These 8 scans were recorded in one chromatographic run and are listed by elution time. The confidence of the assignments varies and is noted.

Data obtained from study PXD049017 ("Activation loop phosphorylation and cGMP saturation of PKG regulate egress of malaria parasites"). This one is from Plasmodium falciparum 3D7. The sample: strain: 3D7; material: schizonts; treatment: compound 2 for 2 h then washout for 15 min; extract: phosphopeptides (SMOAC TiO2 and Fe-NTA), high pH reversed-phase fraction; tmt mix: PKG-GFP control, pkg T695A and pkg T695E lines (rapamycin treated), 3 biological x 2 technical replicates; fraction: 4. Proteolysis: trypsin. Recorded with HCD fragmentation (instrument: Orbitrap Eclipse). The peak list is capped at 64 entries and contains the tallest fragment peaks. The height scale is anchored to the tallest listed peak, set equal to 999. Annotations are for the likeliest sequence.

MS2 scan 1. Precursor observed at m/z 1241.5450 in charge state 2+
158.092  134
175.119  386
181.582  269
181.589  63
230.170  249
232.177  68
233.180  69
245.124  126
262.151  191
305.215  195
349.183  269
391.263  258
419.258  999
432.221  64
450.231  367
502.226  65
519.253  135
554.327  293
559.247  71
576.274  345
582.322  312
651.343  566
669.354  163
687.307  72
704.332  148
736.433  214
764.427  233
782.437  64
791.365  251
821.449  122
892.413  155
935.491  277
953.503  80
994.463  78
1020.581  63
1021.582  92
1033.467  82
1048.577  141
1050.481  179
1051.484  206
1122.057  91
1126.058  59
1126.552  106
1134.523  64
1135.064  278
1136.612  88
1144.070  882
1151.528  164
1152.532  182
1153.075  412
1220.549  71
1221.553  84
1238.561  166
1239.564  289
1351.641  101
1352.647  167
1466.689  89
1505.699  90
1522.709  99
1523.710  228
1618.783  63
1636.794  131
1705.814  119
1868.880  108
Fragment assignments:
- 175.119: y1 +R
- 262.151: y2 +S
- 349.183: y3 +S
- 450.231: y4 +T
- 419.258: b1 +(+304.21)-N
- 582.322: b2 +Y
- 1033.467: b6
- 158.092: y1-NH3
- 245.124: y2-NH3
- 432.221: y4-H2O
- 519.253: y5-H3PO4
- 576.274: y6-H3PO4
- 704.332: y7-H3PO4
- 791.365: y8-H3PO4
- 892.413: y9-H3PO4
- 1050.481: y11-H3PO4
- 1151.528: y12-H3PO4
- 1238.561: y13-H3PO4
- 1351.641: y14-H3PO4
- 1522.709: y16-H3PO4
- 651.343: b3-H3PO4
- 764.427: b4-H3PO4
- 821.449: b5-H3PO4
- 935.491: b6-H3PO4
- 1048.577: b7-H3PO4
- 391.263: a1
- 554.327: a2
- 305.215: cleaved tag
- 1051.484: y11-H3PO4 isotope
- 1152.532: y12-H3PO4 isotope
ID: (+304.21)-NYS(+79.97)LGNLSTGTTSQGS(+79.97)TSSR
Confidence in the match: 0.70
Also possible: (+304.21)-NYS(+79.97)LGNLSTGTTSQGST(+79.97)SSR (prob. 0.25)
The peaks do not settle the modification site.

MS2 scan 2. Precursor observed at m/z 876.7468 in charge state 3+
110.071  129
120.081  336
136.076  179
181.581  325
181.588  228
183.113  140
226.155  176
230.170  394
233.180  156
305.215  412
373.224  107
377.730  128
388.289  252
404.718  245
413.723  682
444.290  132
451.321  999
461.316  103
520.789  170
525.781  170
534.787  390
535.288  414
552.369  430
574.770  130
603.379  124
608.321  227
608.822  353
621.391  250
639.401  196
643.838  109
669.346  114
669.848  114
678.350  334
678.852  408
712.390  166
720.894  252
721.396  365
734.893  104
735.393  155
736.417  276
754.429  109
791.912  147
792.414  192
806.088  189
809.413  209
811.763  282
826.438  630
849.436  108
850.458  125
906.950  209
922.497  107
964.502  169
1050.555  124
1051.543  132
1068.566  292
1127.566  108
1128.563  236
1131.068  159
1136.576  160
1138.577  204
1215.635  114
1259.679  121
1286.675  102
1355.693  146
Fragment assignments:
- 451.321: y1 +K(+304.21)
- 552.369: y2 +T
- 461.316: b1 +(+304.21)-R
- 826.438: b4 +YSD
- 413.723: b4 2+
- 1068.566: b6 +IE
- 534.787: b6 2+
- 1215.635: b7 +F
- 608.321: b7 2+
- 1286.675: b8 +A
- 643.838: b8 2+
- 621.391: y3-H3PO4
- 736.417: y4-H3PO4
- 850.458: y5-H3PO4
- 964.502: y6-H3PO4
- 809.413: b4-NH3
- 404.718: b4-H2O 2+
- 922.497: b5-NH3
- 1050.555: b6-H2O
- 1051.543: b6-NH3
- 525.781: b6-H2O 2+
- 1355.693: b9-H3PO4
- 678.350: b9-H3PO4 2+
- 734.893: b10-H3PO4 2+
- 791.912: b11-H3PO4 2+
- 120.081: immonium F
- 136.076: immonium Y
- 305.215: cleaved tag
- 535.288: b6 2+ isotope
- 678.852: b9-H3PO4 2+ isotope
- 735.393: b10-H3PO4 2+ isotope
- 792.414: b11-H3PO4 2+ isotope
ID: (+304.21)-RYSDIEFAS(+79.97)LNNDS(+79.97)TK(+304.21)
Confidence in the match: 0.98
Also possible: none
PTMs: a TMTpro tag on the N-terminus, phosphorylation on S9, phosphorylation on S14 and a TMTpro tag on K16 | Error: +0.7 ppm | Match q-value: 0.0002 | Residues whose order the peaks leave open: Y2-D4, I5-E6, S9-S14

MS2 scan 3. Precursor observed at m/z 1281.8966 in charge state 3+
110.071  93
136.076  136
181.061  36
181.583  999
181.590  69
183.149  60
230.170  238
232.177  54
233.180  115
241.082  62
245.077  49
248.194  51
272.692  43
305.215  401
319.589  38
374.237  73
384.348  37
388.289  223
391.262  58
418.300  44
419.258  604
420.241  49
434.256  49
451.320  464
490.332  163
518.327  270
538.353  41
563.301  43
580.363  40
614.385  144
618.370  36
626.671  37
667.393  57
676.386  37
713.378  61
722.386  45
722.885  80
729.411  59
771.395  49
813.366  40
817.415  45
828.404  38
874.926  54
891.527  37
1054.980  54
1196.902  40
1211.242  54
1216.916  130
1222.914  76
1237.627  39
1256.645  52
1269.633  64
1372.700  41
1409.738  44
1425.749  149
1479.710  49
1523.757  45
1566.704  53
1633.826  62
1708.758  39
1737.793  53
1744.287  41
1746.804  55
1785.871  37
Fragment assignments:
- 451.320: y1 +K(+304.21)
- 614.385: y2 +Y
- 729.411: y3 +D
- 419.258: b1 +(+304.21)-N
- 518.327: b2 +V
- 891.527: b5 +PLY
- 1633.826: b11
- 817.415: b11 2+
- 874.926: b12 2+ +D
- 434.256: y4-H2O 2+
- 391.262: a1
- 490.332: a2
- 136.076: immonium Y
- 305.215: cleaved tag
ID: (+304.21)-NVPLYNERNNDDDEDDGIS(+79.97)S(+79.97)TMRDYK(+304.21)
Confidence in the match: 0.40
Also possible: (+304.21)-NVPLYNERNNDDDEDDGISS(+79.97)T(+79.97)MRDYK(+304.21) (prob. 0.25); (+304.21)-NVPLYNERNNDDDEDDGIS(+79.97)ST(+79.97)MRDYK(+304.21) (prob. 0.20)
The peaks do not settle the modification site.

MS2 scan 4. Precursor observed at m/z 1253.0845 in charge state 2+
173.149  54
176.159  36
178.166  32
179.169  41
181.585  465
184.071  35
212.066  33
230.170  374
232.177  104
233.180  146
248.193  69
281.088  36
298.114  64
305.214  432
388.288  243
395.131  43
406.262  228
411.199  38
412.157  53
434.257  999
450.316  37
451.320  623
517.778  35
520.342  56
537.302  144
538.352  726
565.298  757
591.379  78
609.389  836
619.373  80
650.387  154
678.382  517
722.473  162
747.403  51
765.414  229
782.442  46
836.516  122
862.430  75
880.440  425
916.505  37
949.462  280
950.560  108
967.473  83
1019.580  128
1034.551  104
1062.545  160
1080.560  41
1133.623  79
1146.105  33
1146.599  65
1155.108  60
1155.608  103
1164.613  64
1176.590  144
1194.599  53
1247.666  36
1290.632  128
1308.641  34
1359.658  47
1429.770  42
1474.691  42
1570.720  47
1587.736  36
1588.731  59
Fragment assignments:
- 451.320: y1 +K(+304.21)
- 538.352: y2 +S
- 609.389: y3 +A
- 722.473: y4 +I
- 836.516: y5 +N
- 950.560: y6 +N
- 434.257: b1 +(+304.21)-E
- 565.298: b2 +M
- 678.382: b3 +L
- 765.414: b4 +S
- 880.440: b5 +D
- 520.342: y2-H2O
- 591.379: y3-H2O
- 1019.580: y7-H3PO4
- 1133.623: y8-H3PO4
- 1247.666: y9-H3PO4
- 747.403: b4-H2O
- 862.430: b5-H2O
- 949.462: b6-H3PO4
- 1062.545: b7-H3PO4
- 1176.590: b8-H3PO4
- 1290.632: b9-H3PO4
- 406.262: a1
- 537.302: a2
- 650.387: a3
- 281.088: S(+79.97)L internal
- 395.131: S(+79.97)LN internal
- 305.214: cleaved tag
ID: (+304.21)-EMLSDS(+79.97)LNNS(+79.97)NNIASK(+304.21)
Confidence in the match: 0.99
Also possible: none
PTMs: a TMTpro tag on the N-terminus, phosphorylation on S6, phosphorylation on S10 and a TMTpro tag on K16 | Error: +1.1 ppm | Residues whose order the peaks leave open: S6-S10

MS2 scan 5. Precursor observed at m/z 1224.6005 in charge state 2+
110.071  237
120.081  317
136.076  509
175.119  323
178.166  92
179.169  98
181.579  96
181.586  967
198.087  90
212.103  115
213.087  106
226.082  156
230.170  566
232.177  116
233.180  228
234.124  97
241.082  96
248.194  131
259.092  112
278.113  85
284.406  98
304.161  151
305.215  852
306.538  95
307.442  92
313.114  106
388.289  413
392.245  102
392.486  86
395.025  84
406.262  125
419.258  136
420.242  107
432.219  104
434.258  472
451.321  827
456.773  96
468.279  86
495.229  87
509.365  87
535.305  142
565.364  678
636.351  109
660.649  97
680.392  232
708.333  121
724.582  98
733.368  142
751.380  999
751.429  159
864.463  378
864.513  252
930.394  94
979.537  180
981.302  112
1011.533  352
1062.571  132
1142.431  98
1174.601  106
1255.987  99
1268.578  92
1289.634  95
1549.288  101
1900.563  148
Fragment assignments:
- 451.321: y1 +K(+304.21)
- 565.364: y2 +N
- 680.392: y3 +D
- 751.429: y4 +A
- 864.513: y5 +L
- 979.537: y6 +D
- 434.258: b1 +(+304.21)-E
- 535.305: b2 +T
- 636.351: b3 +T
- 751.380: b4 +D
- 864.463: b5 +L
- 1011.533: b6 +F
- 1174.601: b7 +Y
- 1062.571: y7-H3PO4
- 733.368: b4-H2O
- 406.262: a1
- 278.113: YN internal
- 120.081: immonium F
- 136.076: immonium Y
- 305.215: cleaved tag
ID: (+304.21)-ETTDLFYNT(+79.97)DLADNK(+304.21)
Confidence in the match: 0.99
Also possible: none
PTMs: a TMTpro tag on the N-terminus, phosphorylation on T9 and a TMTpro tag on K15 | Error: +4.5 ppm | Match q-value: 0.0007 | Residues whose order the peaks leave open: N8-T9

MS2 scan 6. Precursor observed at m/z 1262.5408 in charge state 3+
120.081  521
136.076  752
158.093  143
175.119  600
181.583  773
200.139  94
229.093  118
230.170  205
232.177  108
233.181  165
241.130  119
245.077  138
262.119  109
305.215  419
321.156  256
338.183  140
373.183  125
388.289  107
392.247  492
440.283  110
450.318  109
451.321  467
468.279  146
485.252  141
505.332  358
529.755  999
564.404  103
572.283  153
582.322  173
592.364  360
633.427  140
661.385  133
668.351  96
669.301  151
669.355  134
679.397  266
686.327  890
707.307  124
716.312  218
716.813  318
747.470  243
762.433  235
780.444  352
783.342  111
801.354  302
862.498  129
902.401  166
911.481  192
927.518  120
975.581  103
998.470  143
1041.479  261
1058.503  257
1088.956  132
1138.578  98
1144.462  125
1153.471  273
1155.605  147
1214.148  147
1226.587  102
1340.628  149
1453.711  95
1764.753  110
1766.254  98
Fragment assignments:
- 175.119: y1 +R
- 338.183: y2 +Y
- 485.252: y3 +F
- 572.283: y4 +S
- 686.327: y5 +N
- 801.354: y6 +D
- 1058.503: y8 +TR
- 529.755: y8 2+
- 716.312: y11 2+ +EED
- 392.247: b1 +(+304.21)-S
- 505.332: b2 +L
- 592.364: b3 +S
- 679.397: b4 +S
- 780.444: b5 +T
- 927.518: b6 +F
- 1155.605: b8 +NN
- 158.093: y1-NH3
- 321.156: y2-NH3
- 669.301: y5-NH3
- 783.342: y6-H2O
- 1041.479: y8-NH3
- 707.307: y11-H2O 2+
- 661.385: b4-H2O
- 762.433: b5-H2O
- 1138.578: b8-NH3
- 229.093: NN internal
- 245.077: DE internal
- 262.119: FN internal
- 373.183: DTR internal
- 120.081: immonium F
- 136.076: immonium Y
- 305.215: cleaved tag
- 716.813: y11 2+ isotope
ID: (+304.21)-SLSSTFNNIDEYYYS(+79.97)ADEEDTRDNSFYR
Confidence in the match: 0.75
Also possible: (+304.21)-SLSSTFNNIDEYYY(+79.97)SADEEDTRDNSFYR (prob. 0.10); (+304.21)-SLSSTFNNIDEYY(+79.97)YSADEEDTRDNSFYR (prob. 0.10); (+304.21)-SLSSTFNNIDEY(+79.97)YYSADEEDTRDNSFYR (prob. 0.05)
The peaks do not settle the modification site.

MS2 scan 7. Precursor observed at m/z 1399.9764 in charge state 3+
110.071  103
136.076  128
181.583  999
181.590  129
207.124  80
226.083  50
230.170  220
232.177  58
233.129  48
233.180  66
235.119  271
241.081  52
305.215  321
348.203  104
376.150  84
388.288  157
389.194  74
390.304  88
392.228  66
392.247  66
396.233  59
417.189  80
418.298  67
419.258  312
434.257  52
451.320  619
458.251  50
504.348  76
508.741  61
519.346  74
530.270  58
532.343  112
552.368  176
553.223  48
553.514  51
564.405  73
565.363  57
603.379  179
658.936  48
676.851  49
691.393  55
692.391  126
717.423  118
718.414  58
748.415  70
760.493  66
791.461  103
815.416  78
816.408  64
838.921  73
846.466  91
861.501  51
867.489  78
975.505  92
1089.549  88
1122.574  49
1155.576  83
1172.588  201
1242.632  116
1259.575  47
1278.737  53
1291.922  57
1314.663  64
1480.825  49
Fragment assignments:
- 451.320: y1 +K(+304.21)
- 552.368: y2 +T
- 867.489: y4 +EW
- 1242.632: y7 +PYD
- 419.258: b1 +(+304.21)-N
- 532.343: b2 +L
- 603.379: b3 +A
- 717.423: b4 +N
- 846.466: b5 +E
- 975.505: b6 +E
- 1089.549: b7 +N
- 1172.588: b8-H3PO4
- 504.348: a2
- 348.203: PHL internal
- 376.150: PYD internal
- 110.071: immonium H
- 136.076: immonium Y
- 305.215: cleaved tag
ID: (+304.21)-NLANEENT(+79.97)PT(+79.97)APHLIENQYAAEAPYDEWTK(+304.21)
Confidence in the match: 0.50
Also possible: (+304.21)-NLANEENT(+79.97)PTAPHLIENQY(+79.97)AAEAPYDEWTK(+304.21) (prob. 0.35); other (prob. 0.15)
The peaks do not settle the modification site.

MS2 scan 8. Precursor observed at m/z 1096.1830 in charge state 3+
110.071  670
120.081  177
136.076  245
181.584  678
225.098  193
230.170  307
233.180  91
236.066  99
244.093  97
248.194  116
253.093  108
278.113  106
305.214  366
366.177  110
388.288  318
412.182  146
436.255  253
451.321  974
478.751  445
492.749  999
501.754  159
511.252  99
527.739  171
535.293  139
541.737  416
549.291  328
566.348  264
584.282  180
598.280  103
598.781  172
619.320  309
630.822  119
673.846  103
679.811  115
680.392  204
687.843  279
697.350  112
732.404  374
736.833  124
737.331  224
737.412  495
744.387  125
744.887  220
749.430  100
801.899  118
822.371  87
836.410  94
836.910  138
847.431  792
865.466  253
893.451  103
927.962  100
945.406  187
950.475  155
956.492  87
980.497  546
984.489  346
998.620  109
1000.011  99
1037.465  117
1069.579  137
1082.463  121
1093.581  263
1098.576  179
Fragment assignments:
- 451.321: y1 +K(+304.21)
- 566.348: y2 +D
- 680.392: y3 +N
- 737.412: y4 +G
- 865.466: y5 +Q
- 980.497: y6 +D
- 1093.581: y7 +I
- 436.255: b1 +(+304.21)-M
- 945.406: b5
- 1082.463: b6 +H
- 541.737: b6 2+
- 598.280: b7 2+ +I
- 679.811: b8 2+ +Y
- 736.833: b9 2+ +N
- 619.320: b3-H3PO4
- 732.404: b4-H3PO4
- 847.431: b5-H3PO4
- 984.489: b6-H3PO4
- 492.749: b6-H3PO4 2+
- 549.291: b7-H3PO4 2+
- 630.822: b8-H3PO4 2+
- 687.843: b9-H3PO4 2+
- 744.387: b10-H3PO4 2+
- 801.899: b11-H3PO4 2+
- 225.098: DH-CO internal
- 244.093: DQ internal
- 253.093: DH internal
- 278.113: YN internal
- 366.177: IDH internal
- 110.071: immonium H
- 136.076: immonium Y
- 305.214: cleaved tag
- 744.887: b10-H3PO4 2+ isotope
ID: (+304.21)-MNS(+79.97)IDHIYNIDS(+79.97)LNVIDQGNDK(+304.21)
Confidence in the match: 0.99
Also possible: none
PTMs: a TMTpro tag on the N-terminus, phosphorylation on S3, phosphorylation on S12 and a TMTpro tag on K22 | Error: -0.1 ppm | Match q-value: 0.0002 | Residues whose order the peaks leave open: N2-D5, I10-V15